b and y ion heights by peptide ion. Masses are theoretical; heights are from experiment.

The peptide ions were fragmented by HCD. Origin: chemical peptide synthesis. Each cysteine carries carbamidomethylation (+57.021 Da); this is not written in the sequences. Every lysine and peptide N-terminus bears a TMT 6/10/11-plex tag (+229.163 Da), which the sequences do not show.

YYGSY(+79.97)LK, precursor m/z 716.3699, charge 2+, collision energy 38
m/z: 376.276 Int.: 93 [y1], m/z: 393.234 Int.: 100 [b1], m/z: 489.360 Int.: 28 [y2],
m/z: 556.297 Int.: 52 [b2], m/z: 613.318 Int.: 18 [b3], m/z: 700.350 Int.: 23 [b4],
m/z: 732.389 Int.: 13 [y3], m/z: 819.422 Int.: 12 [y4], m/z: 876.443 Int.: 42 [y5],
m/z: 943.380 Int.: 13 [b5], m/z: 1039.506 Int.: 37 [y6], m/z: 1056.464 Int.: 13 [b6]

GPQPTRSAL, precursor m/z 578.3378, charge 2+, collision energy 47
m/z: 132.102 Int.: 9 [y1], m/z: 203.139 Int.: 4 [y2], m/z: 287.192 Int.: 45 [b1],
m/z: 290.171 Int.: 1 [y3], m/z: 384.244 Int.: 9 [b2], m/z: 433.756 Int.: 11 [b6++],
m/z: 446.272 Int.: 5 [y4], m/z: 477.272 Int.: 3 [b7++], m/z: 512.303 Int.: 100 [b3],
m/z: 512.790 Int.: 2 [b8++], m/z: 547.320 Int.: 2 [y5], m/z: 609.356 Int.: 4 [b4],
m/z: 644.373 Int.: 17 [y6], m/z: 710.403 Int.: 9 [b5], m/z: 772.431 Int.: 2 [y7],
m/z: 869.484 Int.: 8 [y8]

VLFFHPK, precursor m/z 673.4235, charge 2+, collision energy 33
m/z: 329.239 Int.: 26 [b1], m/z: 376.276 Int.: 12 [y1], m/z: 442.323 Int.: 21 [b2],
m/z: 473.328 Int.: 100 [y2], m/z: 509.308 Int.: 4 [y6++], m/z: 589.391 Int.: 23 [b3],
m/z: 610.387 Int.: 13 [y3], m/z: 736.460 Int.: 27 [b4], m/z: 757.456 Int.: 9 [y4],
m/z: 873.518 Int.: 24 [b5], m/z: 904.524 Int.: 8 [y5], m/z: 1017.608 Int.: 10 [y6]

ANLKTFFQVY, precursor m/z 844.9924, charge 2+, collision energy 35
m/z: 182.081 Int.: 4 [y1], m/z: 281.150 Int.: 2 [y2], m/z: 301.207 Int.: 9 [b1],
m/z: 415.250 Int.: 10 [b2], m/z: 493.824 Int.: 16 [b5++], m/z: 528.334 Int.: 7 [b3],
m/z: 567.358 Int.: 39 [b6++], m/z: 640.892 Int.: 49 [b7++], m/z: 704.921 Int.: 100 [b8++],
m/z: 754.456 Int.: 19 [b9++], m/z: 885.592 Int.: 3 [b4], m/z: 986.640 Int.: 3 [b5],
m/z: 1133.708 Int.: 3 [b6], m/z: 1161.651 Int.: 2 [y7], m/z: 1280.777 Int.: 3 [b7],
m/z: 1388.778 Int.: 1 [y9]

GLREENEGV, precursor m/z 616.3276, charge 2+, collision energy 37
m/z: 118.086 Int.: 16 [y1], m/z: 175.108 Int.: 30 [y2], m/z: 287.192 Int.: 8 [b1],
m/z: 304.150 Int.: 4 [y3], m/z: 343.213 Int.: 15 [b4++], m/z: 400.276 Int.: 17 [b2],
m/z: 407.735 Int.: 54 [b5++], m/z: 418.193 Int.: 3 [y4], m/z: 464.756 Int.: 38 [b6++],
m/z: 529.277 Int.: 100 [b7++], m/z: 556.377 Int.: 4 [b3], m/z: 557.788 Int.: 60 [b8++],
m/z: 814.462 Int.: 6 [b5], m/z: 832.380 Int.: 4 [y7], m/z: 928.505 Int.: 7 [b6],
m/z: 945.464 Int.: 5 [y8], m/z: 1114.569 Int.: 4 [b8]